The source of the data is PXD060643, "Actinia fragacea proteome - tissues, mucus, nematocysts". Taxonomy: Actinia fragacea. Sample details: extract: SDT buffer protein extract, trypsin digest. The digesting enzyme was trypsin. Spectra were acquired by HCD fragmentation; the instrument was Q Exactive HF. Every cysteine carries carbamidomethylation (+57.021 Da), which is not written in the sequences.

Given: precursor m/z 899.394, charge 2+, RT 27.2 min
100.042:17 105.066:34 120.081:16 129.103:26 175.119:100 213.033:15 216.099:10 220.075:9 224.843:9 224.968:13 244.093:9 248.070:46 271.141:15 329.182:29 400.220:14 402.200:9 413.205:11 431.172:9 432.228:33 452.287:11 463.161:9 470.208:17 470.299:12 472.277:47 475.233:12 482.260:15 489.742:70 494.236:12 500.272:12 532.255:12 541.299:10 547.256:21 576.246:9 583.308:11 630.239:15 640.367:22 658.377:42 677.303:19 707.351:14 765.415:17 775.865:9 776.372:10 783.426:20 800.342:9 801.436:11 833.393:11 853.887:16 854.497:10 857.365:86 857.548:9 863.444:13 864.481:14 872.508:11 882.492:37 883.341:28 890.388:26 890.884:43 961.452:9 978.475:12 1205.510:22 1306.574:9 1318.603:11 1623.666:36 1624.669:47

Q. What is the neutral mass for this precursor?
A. The expression (m/z − 1.00728) × 2 evaluates to 1796.773 Da.

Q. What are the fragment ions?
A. imm F = 120.081, y1 = 175.119, a2 = 220.075, b2 = 248.070, int NVG = 271.141, int SQL = 329.182, y7++ = 432.228, b4 = 463.161, y8++ = 489.742, y4 = 494.236, y9++ = 547.256, b5 = 576.246, y6 = 707.351, y13++ = 775.865, y13++ M+1 = 776.372, y7 = 863.444, precursor-H2O++ = 890.388, precursor-NH3++ = 890.884, y8-NH3 = 961.452, y8 = 978.475, y10-NH3 = 1205.510, y11-NH3 = 1318.603, b14 = 1623.666, b14 M+1 = 1624.669

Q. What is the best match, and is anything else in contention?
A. {"SCSQLEDDRNVGFDR": "99%"}

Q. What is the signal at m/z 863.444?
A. Peak m/z 863.444 -> y7: the last 7 residues (RNVGFDR), charge 1+.

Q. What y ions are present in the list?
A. y1, y4, y6, y7, y8, y9 and y13.